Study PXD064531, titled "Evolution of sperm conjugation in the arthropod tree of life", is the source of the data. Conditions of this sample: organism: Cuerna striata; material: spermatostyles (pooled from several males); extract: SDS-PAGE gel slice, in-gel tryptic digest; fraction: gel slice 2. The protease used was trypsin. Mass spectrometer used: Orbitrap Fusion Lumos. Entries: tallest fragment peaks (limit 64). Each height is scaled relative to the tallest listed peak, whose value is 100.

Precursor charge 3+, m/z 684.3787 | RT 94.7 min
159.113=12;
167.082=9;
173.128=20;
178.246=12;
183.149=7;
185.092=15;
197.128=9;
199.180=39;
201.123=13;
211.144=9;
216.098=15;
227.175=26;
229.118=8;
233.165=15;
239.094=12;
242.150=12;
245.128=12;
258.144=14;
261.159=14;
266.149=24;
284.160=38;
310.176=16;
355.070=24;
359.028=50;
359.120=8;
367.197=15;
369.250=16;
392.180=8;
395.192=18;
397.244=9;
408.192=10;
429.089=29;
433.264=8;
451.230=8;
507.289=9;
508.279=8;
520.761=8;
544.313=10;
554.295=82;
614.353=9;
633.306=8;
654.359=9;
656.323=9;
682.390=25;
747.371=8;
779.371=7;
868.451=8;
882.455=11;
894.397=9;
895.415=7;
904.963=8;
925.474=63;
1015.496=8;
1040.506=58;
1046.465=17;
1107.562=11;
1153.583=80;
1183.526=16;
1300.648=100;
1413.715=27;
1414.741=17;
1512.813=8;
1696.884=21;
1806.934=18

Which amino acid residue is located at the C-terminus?
Lysine, symbol K.

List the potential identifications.
ILQPSVIFLDGGEKPFYK [0.99]

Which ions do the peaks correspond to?
internal PS-H2O (167.082), internal PS (185.092), a2 (199.180), internal LD-CO (201.123), b2 (227.175), internal LD (229.118), internal IF-CO (233.165), internal LQ (242.150), internal PF (245.128), internal EK (258.144), internal IF (261.159), internal PSV-H2O (266.149), internal PSV (284.160), y2 (310.176), internal DGGE (359.120), internal PSVI (397.244), internal PFY (408.192), y9++ (520.761), internal PSVIF (544.313), y4 (554.295), y5 (682.390), y7 (868.451), y8 (925.474), y9 (1040.506), y10 (1153.583), y11 (1300.648), y12 (1413.715), y13 (1512.813), y15 (1696.884), y16-H2O (1806.934)